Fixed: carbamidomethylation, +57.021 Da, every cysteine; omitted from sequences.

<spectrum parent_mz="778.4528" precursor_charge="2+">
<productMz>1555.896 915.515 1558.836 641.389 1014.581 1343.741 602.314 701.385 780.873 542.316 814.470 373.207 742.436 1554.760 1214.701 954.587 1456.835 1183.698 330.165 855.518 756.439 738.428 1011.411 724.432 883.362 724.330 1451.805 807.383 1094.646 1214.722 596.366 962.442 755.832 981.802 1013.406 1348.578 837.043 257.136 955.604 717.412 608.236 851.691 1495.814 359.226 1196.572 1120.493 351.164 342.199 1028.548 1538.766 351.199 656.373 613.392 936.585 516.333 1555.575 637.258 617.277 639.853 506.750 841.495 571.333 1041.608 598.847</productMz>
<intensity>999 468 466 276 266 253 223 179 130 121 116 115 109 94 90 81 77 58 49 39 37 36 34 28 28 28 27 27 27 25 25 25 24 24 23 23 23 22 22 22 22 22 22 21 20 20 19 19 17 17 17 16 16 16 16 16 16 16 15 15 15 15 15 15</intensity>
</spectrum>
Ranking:
#1 VLEK[+72.0211]VTLVSAAPEK | 75%
#2 none of these | 25%
Precursor neutral mass: 1554.891 Da
Marked peaks: 330.165 -> internal EK[+72.0211] | 342.199 -> b3 | 351.199 -> y7(2+) | 373.207 -> y3 | 542.316 -> b4 | 598.847 -> y11-H2O(2+) | 602.314 -> y6 | 613.392 -> a5 | 641.389 -> b5 | 701.385 -> y7 | 724.432 -> b6-H2O | 742.436 -> b6 | 814.470 -> y8 | 855.518 -> b7 | 915.515 -> y9 | 936.585 -> b8-H2O | 954.587 -> b8 | 1014.581 -> y10 | 1041.608 -> b9 | 1094.646 -> b10-H2O | 1183.698 -> b11 | 1214.701 -> y11 | 1343.741 -> y12 | 1456.835 -> y13 | 1555.896 -> precursor

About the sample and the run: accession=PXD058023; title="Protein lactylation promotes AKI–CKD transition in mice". Organism(s): Mus musculus. Digestion was done with trypsin. Instrument used: timsTOF Pro. Charge deconvolution was applied to those fragments whose charge was readable.